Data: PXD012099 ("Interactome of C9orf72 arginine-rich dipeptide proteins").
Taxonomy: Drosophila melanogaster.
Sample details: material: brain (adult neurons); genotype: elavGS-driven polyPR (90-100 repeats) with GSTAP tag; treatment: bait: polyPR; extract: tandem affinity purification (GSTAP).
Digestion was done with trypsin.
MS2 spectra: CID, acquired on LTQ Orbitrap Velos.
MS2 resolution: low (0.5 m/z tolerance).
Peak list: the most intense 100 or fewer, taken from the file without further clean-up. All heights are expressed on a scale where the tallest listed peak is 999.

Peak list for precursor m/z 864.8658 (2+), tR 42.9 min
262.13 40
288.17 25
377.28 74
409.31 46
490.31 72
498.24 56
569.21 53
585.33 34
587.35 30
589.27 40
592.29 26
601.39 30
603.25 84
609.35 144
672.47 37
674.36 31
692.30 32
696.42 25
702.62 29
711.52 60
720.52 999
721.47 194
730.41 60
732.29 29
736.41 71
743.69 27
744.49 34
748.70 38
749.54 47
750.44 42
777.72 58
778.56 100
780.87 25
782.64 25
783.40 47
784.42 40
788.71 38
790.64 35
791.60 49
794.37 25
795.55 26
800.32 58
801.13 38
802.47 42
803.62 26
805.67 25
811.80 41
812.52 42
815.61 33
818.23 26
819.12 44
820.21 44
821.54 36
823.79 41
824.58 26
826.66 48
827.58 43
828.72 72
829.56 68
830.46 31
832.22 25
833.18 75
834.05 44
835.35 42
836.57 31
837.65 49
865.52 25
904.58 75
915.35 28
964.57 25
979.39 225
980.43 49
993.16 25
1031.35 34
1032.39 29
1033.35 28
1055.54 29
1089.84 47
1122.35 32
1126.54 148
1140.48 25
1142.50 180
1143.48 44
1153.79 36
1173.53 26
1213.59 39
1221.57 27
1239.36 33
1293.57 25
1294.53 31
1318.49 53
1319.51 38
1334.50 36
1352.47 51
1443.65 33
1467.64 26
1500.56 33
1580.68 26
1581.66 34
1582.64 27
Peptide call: EVDD(+57.02)AYDQM(+15.99)VIDDK
Match confidence: doubtful
Alternatives: EVD(+57.02)DAYDQM(+15.99)VIDDK (doubtful); (+57.02)-EVDDAYDQM(+15.99)VIDDK (doubtful); E(+57.02)VDDAYDQM(+15.99)VIDDK (doubtful)
Peak annotations under the best match: 979.39 y8, 1142.50 y9, 377.28 y3, 490.31 y4, 736.41 y6, 498.24 b4-H2O, 569.21 b5-H2O, 1352.47 b11, 980.43 y8 isotope, 1143.48 y9 isotope, 589.27 y5, 262.13 y2, 1213.59 y10, 1334.50 b11-H2O, 1581.66 y13-H2O, 1239.36 b10, 1500.56 y12, 1122.35 b9-H2O, 587.35 b5, 732.29 b6-H2O, 1221.57 b10-H2O, 1467.64 b12, 1140.48 b9